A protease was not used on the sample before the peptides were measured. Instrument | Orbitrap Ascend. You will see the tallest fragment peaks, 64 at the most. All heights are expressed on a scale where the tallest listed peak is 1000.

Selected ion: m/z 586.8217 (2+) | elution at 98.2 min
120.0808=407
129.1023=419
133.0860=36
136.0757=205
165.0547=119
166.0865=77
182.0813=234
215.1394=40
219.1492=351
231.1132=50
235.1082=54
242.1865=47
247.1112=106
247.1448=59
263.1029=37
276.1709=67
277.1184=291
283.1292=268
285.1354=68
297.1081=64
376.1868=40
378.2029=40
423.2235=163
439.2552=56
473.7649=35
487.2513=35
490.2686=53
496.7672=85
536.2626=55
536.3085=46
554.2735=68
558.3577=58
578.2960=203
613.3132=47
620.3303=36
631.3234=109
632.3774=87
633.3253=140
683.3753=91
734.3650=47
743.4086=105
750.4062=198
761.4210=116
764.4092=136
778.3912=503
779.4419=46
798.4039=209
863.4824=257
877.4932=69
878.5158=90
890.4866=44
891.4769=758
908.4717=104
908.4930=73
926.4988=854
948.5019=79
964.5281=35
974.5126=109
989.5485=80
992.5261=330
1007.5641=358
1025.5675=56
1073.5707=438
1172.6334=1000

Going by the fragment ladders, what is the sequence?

The precursor sits at m/z 586.8217 with charge 2+, so the neutral mass is 1171.629 Da.

y ions read from the C-terminal end; the starting point is water plus a proton (19.018):
y1 166.0865: +147.0687 = F
y3 423.2235: +257.1370 = possibly E + K, or R + T
y4 536.3085: +113.0850 = L/I
y5 683.3753: +147.0668 = F
y6 798.4039: +115.0286 = D
y7 926.4988: +128.0949 = K
y8 1073.5707: +147.0719 = F
Subtract the last y ion from the whole peptide (MH+): 99.07 = V

b ladder, read from the N-terminal end, beginning with a proton (1.007):
b2 247.1448: +246.1375 = possibly F + V
b4 490.2686: +243.1238 = possibly D + K, or R + S
b? 878.5158: +388.2472 = a stretch that the mass alone does not identify
b? 1007.5641: +129.0483 = E
From: last b ion; to: whole peptide (MH+ - H2O); difference: 147.06 = F

Across the two ladders, b 878.5158 to the complement of y 423.2235: 128.10 = K

Peptide matched to the spectrum: VFKDFLKEF, computed mass 1171.628 Da. The steps do not tell L from I, so the letters chosen there are not shown by the ladders.

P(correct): 99%
Fragment assignments: 120.08 = imm F | 166.09 = y1 | 219.15 = a2 | 247.14 = b2 | 277.12 = y2-H2O | 376.19 = internal-DFL | 423.22 = y3 | 490.27 = b4 | 536.31 = y4 | 683.38 = y5 | 798.40 = y6 | 878.52 = b7 | 908.49 = y7-H2O | 926.50 = y7 | 989.55 = b8-H2O | 1007.56 = b8 | 1073.57 = y8 | 1172.63 = precursor